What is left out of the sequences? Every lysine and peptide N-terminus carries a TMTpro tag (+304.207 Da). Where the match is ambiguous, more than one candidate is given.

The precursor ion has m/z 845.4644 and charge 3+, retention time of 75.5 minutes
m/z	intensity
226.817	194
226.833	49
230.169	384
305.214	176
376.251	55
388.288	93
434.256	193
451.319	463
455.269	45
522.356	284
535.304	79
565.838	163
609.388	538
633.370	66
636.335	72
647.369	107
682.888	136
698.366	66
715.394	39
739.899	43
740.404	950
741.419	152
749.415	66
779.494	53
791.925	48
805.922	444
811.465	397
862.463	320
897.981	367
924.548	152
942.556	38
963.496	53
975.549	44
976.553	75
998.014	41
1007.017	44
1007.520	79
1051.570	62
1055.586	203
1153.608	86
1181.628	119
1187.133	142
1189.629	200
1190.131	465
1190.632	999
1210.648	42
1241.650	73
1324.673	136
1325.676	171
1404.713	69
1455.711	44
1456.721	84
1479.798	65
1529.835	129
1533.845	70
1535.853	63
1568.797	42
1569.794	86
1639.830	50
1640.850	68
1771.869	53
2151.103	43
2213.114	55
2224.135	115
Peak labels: {"y1 +K": 451.319, "y2 +A": 522.356, "y3 +S": 609.388, "y5 +AM": 811.465, "y6 +L": 924.548, "y7 +M": 1055.586, "y9 +AD": 1241.650, "y10 +Y": 1404.713, "b1 +E": 434.256, "b2 +T": 535.304, "b3 +Y": 698.366, "b4++ +K": 565.838, "b5++ +Y": 647.369, "b6++ +A": 682.888, "b7 +D": 1479.798, "b7++": 740.404, "b8++ +M": 805.922, "b9++ +L": 862.463, "b10++ +A": 897.981, "b11++ +M": 963.496, "b12++ +S": 1007.017, "b12-H2O++": 998.014, "cleaved tag": 305.214, "b12++ isotope": 1007.520}
What it could be:
  ETYKYADMLAMSAK, probability 99%
PTMs: only the fixed ones; Molecular formula: C95[13C]21H187N19[15N]6O32S2; Share of listed intensity explained: 53%; Backbone bonds with an ion: 13 of 13; Stretches of unproven order: none
Looks chimeric with: AMELYNTLK [z=2] - b3 636.335, b4 749.415, y4 779.494, y5 942.556

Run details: The digesting enzyme was trypsin. Measured on Orbitrap Fusion Lumos.